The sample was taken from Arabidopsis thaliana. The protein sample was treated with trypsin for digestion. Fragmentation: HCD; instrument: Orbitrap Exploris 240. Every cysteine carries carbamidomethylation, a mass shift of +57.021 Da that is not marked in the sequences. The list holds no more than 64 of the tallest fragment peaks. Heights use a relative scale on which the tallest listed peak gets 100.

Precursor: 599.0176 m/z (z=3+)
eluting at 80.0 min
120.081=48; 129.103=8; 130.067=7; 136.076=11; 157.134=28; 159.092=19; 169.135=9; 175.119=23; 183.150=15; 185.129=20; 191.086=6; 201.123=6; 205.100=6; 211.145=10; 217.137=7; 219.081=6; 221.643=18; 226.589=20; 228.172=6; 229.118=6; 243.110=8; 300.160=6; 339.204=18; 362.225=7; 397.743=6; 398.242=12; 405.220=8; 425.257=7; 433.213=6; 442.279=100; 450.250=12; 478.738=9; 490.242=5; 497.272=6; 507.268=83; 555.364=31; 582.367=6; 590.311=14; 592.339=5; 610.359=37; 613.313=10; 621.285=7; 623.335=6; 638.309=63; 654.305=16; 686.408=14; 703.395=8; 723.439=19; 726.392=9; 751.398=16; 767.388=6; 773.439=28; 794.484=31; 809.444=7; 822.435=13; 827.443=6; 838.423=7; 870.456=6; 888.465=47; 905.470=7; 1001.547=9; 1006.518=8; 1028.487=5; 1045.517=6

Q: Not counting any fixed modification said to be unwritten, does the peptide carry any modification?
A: Modifications to report: none.

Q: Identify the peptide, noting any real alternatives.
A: PLQTGLIAIDSMIPIGR, 0.99

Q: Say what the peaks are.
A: 157.134 (int(IA-CO)); 175.119 (y1); 183.150 (a2); 185.129 (int(IA)); 191.086 (int(SM-CO)); 201.123 (int(ID-CO)); 211.145 (b2); 219.081 (int(SM)); 221.643 (y4 2+); 229.118 (int(ID)); 339.204 (b3); 425.257 (y4-NH3); 442.279 (y4); 497.272 (b5); 555.364 (y5); 582.367 (a6); 610.359 (b6); 686.408 (y6); 723.439 (b7); 773.439 (y7); 794.484 (b8); 870.456 (y8-H2O); 888.465 (y8); 1001.547 (y9)

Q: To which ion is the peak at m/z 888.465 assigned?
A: m/z: 888.465 | Ion: y8 | Description: the last 8 residues (DSMIPIGR), charge 1+

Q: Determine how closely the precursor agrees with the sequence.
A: Calc. m/z 599.0097, error +13.1 ppm.